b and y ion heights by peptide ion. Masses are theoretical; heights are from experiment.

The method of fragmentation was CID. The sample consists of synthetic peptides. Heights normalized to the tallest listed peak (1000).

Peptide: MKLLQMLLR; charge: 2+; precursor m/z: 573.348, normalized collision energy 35
175.119   30 y1
243.659   20 b4++
260.143   170 b2
288.203   70 y2
330.697   10 y5++
373.227   190 b3
401.287   70 y3
429.751   10 b7++
443.781   10 y7++
486.311   160 b4
507.828   250 y8++
532.328   160 y4
614.369   50 b5
660.386   360 y5
745.410   40 b6
773.470   550 y6
858.494   70 b7
886.554   1000 y7
971.578   80 b8
1014.649   40 y8

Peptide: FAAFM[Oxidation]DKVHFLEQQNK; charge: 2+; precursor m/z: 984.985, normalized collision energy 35
517.273   273 y4
635.849   91 y10++
646.315   364 y5
699.281   182 b6
759.400   364 y6
766.880   91 y12++
827.376   182 b7
840.414   273 y13++
854.911   182 b14++
875.933   364 y14++
906.468   636 y7
911.451   273 y15++
926.444   455 b8
1043.527   1000 y8
1063.503   364 b9
1142.595   364 y9
1210.571   273 b10
1270.690   545 y10
1323.655   364 b11
1385.717   182 y11
1452.698   364 b12
1580.757   182 b13

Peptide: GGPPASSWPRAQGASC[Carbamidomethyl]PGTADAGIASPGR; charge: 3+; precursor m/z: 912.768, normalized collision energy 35
329.193   125 y3
380.193   62 b5
416.225   219 y4
467.225   62 b6
487.262   219 y5
536.773   62 y12++
554.257   62 b7
585.299   750 y13++
596.797   31 b12++
600.346   62 y6
657.368   312 y7
660.826   125 b14++
665.314   187 y14++
704.342   156 b15++
708.830   31 y15++
728.405   437 y8
740.336   187 b8
744.349   31 y16++
772.860   62 y17++
784.357   375 b16++
836.889   62 y18++
837.389   62 b9
843.432   281 y9
861.394   94 b18++
872.408   62 y19++
947.437   125 b20++
950.458   62 y20++
993.490   31 b10
998.984   1000 y21++
1004.950   312 b21++
1015.517   94 y11
1040.469   219 b22++
1064.527   62 b11
1068.979   125 b23++
1072.538   94 y12
1092.024   437 y22++
1125.521   250 b24++
1135.540   344 y23++
1161.040   406 b25++
1169.591   812 y13
1179.056   125 y24++
1192.586   125 b12
1204.556   281 b26++
1214.575   94 y25++
1320.644   94 b14
1329.622   31 y14
1407.676   62 b15
1544.712   62 y17
1567.707   156 b16

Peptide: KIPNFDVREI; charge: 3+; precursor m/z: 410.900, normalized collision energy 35
132.102   71 y1
209.126   20 y3++
227.145   51 b4++
242.186   424 b2
258.661   141 y4++
261.145   768 y2
300.679   222 b5++
316.174   344 y5++
339.239   91 b3
358.192   737 b6++
389.708   565 y6++
417.246   646 y3
446.730   51 y7++
453.282   535 b4
485.777   141 b8++
495.256   485 y8++
516.314   1000 y4
550.298   697 b9++
551.798   101 y9++
600.350   172 b5
631.341   616 y5
715.377   121 b6
778.409   20 y6

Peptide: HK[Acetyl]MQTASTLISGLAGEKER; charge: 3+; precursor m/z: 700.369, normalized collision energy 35
284.139   60 b4++
304.162   40 y2
308.172   190 b2
309.664   20 y5++
334.663   20 b5++
345.182   40 y6++
370.181   70 b6++
401.725   30 y7++
413.697   30 b7++
430.235   100 y8++
432.257   120 y3
439.212   30 b3
464.221   30 b8++
473.751   110 y9++
520.763   70 b9++
530.293   100 y10++
561.299   60 y4
567.271   80 b4
577.305   120 b10++
586.835   80 y11++
618.321   380 y5
620.821   50 b11++
637.359   60 y12++
649.332   60 b12++
668.318   170 b5
680.875   70 y13++
689.358   340 y6
716.394   60 y14++
739.356   100 b6
741.393   40 b14++
766.918   120 y15++
769.903   20 b15++
802.442   100 y7
826.388   60 b7
830.947   140 y16++
834.425   150 b16++
859.463   310 y8
896.467   1000 y17++
898.472   50 b17++
927.435   120 b8
946.495   540 y9
962.993   120 b18++
981.520   440 y18++
1040.519   180 b9
1059.579   210 y10
1153.603   90 b10
1172.663   30 y11
1240.635   20 b11
1273.711   10 y12
1297.657   20 b12
1360.743   10 y13

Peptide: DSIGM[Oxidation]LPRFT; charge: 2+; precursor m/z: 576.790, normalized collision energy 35
203.066   30 b2
267.134   50 y2
316.150   60 b3
373.172   250 b4
390.707   30 y6++
419.218   40 y7++
423.235   60 y3
443.726   50 b8++
475.760   410 y8++
517.260   600 b9++
519.276   60 y9++
520.288   1000 y4
633.372   650 y5
730.344   30 b7
780.407   170 y6
837.429   520 y7
886.445   90 b8
950.513   30 y8
1033.514   40 b9